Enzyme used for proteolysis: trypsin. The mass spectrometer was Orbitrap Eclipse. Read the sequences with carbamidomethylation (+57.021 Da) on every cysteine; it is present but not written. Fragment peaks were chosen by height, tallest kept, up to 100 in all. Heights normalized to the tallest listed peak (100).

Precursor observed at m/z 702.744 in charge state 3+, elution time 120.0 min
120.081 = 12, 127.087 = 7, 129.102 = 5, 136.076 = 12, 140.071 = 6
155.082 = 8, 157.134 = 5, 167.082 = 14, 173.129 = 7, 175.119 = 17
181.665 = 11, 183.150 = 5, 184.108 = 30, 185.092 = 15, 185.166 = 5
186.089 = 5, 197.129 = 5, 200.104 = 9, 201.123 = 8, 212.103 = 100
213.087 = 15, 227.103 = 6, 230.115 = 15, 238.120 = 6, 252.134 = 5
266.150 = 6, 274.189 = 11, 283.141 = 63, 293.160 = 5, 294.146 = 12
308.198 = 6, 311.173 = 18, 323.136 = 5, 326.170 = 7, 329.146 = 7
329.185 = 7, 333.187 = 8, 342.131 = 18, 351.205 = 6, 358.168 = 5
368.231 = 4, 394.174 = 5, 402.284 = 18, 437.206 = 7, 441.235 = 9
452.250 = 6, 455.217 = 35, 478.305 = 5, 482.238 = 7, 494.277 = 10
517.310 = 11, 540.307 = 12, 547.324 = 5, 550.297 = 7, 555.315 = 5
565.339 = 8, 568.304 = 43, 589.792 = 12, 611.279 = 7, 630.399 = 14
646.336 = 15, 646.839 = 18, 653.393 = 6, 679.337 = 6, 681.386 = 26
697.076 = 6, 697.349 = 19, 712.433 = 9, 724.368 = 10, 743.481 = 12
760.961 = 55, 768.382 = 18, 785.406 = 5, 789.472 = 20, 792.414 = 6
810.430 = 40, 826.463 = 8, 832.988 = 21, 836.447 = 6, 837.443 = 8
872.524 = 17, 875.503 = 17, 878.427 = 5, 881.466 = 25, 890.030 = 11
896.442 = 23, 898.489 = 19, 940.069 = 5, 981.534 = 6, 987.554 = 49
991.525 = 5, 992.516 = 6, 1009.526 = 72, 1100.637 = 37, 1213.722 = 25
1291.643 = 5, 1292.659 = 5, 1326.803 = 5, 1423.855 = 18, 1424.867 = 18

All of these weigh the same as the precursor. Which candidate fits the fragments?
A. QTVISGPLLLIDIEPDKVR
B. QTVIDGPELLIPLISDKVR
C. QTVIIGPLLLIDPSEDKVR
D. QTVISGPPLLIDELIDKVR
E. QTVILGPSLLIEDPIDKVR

The answer is D. b and y ions with a match: 11 for A, 7 for B, 7 for C, 19 for D and 8 for E.

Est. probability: 0.99
Marked peaks: {"175.119": "y1", "274.189": "y2", "402.284": "y3", "517.310": "y4", "630.399": "y5", "743.481": "y6", "872.524": "y7", "987.554": "y8", "494.277": "y8^2", "1100.637": "y9", "1213.722": "y10", "1326.803": "y11", "1423.855": "y12", "712.433": "y12^2", "760.961": "y13^2", "789.472": "y14^2", "832.988": "y15^2", "230.115": "b2", "329.185": "b3", "212.103": "b2-H2O", "213.087": "b2-NH3", "311.173": "b3-H2O", "568.304": "b6-H2O", "875.503": "b9-H2O", "697.076": "parent-NH3^3", "252.134": "internal GPP", "308.198": "internal PPL", "681.386": "internal PLLIDE", "1424.867": "y12+i"}